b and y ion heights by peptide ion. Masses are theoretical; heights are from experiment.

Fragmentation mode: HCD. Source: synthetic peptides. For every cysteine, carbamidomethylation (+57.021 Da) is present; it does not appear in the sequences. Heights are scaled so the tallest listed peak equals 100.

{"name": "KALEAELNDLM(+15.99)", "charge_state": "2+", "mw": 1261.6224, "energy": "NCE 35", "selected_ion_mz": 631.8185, "mz_values": [166.053, 200.139, 279.137, 313.223, 321.676, 394.164, 435.240, 442.266, 492.753, 508.207, 513.303, 621.291, 642.346, 750.334, 755.430, 821.371, 869.473, 984.500, 1097.584], "intensity_values": [100, 3, 18, 5, 1, 2, 1, 7, 4, 2, 8, 1, 16, 1, 11, 1, 4, 27, 6], "ann": ["y1", "b2", "y2", "b3", "b6^2+", "y3", "b8^2+", "b4", "b9^2+", "y4", "b5", "y5", "b6", "y6", "b7", "y7", "b8", "b9", "b10"]}

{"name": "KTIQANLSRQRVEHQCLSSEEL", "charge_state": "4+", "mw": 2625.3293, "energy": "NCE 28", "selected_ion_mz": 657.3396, "mz_values": [132.102, 230.150, 261.145, 554.645, 597.331, 650.674, 657.662, 688.369, 717.380, 746.390, 762.934, 789.405, 831.463, 832.419, 833.419, 895.493, 1032.050, 1183.603], "intensity_values": [100, 11, 13, 6, 16, 50, 35, 43, 54, 21, 10, 62, 24, 42, 19, 18, 5, 5], "ann": ["y1", "b2", "y2", "b14^3+", "b15^3+", "b16^3+", "y16^3+", "b17^3+", "b18^3+", "b19^3+", "b13^2+", "b20^3+", "b14^2+", "b21^3+", "y21^3+", "b15^2+", "b17^2+", "b20^2+"]}

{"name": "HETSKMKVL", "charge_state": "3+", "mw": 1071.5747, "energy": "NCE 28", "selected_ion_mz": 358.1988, "mz_values": [132.102, 231.170, 267.109, 359.265, 368.156, 421.713, 455.188, 468.265, 471.247, 490.306, 583.283, 714.324], "intensity_values": [100, 11, 82, 15, 18, 56, 19, 56, 93, 23, 12, 13], "ann": ["y1", "y2", "b2", "y3", "b3", "b7^2+", "b4", "y8^2+", "b8^2+", "y4", "b5", "b6"]}

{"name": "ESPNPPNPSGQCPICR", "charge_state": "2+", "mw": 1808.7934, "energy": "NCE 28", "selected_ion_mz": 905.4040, "mz_values": [175.119, 335.150, 525.230, 537.745, 545.286, 594.766, 643.292, 691.819, 705.317, 797.367, 890.397, 977.429, 977.432, 1074.482, 1285.578, 1382.630, 1496.673], "intensity_values": [1, 1, 1, 1, 4, 1, 3, 100, 2, 15, 3, 1, 1, 18, 11, 11, 1], "ann": ["y1", "y2", "b5", "y9^2+", "y4", "y10^2+", "y11^2+", "y12^2+", "y5", "y14^2+", "y7", "y8", "b10", "y9", "y11", "y12", "y13"]}

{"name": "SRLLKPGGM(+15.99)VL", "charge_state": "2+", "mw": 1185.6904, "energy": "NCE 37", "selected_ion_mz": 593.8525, "mz_values": [132.102, 231.170, 244.140, 348.232, 357.224, 376.742, 378.206, 405.253, 470.309, 478.771, 528.305, 589.301, 598.404, 695.456, 717.396, 752.478, 809.499, 830.480, 943.565, 956.535], "intensity_values": [6, 13, 16, 5, 8, 2, 3, 10, 41, 30, 19, 23, 100, 2, 4, 9, 18, 1, 2, 6], "ann": ["y1", "y2", "b2", "b6^2+", "b3", "b7^2+", "y3", "b8^2+", "b4", "b9^2+", "b10^2+", "y6", "b5", "b6", "y7", "b7", "b8", "y8", "y9", "b9"]}